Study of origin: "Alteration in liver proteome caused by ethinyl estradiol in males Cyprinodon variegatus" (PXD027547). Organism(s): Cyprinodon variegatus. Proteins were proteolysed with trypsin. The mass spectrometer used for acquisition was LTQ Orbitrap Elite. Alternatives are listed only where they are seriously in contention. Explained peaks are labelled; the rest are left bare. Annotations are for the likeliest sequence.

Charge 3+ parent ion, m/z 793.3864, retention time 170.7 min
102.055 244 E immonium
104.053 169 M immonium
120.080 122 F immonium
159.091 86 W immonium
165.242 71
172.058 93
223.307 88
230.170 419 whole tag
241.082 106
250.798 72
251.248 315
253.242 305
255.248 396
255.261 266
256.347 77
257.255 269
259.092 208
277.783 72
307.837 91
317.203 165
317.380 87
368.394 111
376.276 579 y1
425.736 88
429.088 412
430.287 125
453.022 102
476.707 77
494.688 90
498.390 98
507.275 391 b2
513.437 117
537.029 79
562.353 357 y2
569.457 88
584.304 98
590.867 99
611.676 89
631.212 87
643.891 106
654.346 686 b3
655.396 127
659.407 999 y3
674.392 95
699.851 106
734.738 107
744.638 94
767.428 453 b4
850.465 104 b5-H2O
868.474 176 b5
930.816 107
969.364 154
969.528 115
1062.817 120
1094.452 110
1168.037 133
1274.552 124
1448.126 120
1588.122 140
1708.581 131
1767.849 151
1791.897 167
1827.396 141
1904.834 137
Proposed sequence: (+229.16)-YNFLTEEEMMSDPWK(+229.16)
Assignment confidence: almost certain, 99%
Other candidates: n/a
Calculated mass: 2377.1376 Da
Precursor mass error: -0.1 ppm
Explained intensity: 41%
Bonds covered: 7 of 14
Measured neutral mass: 2377.137 Da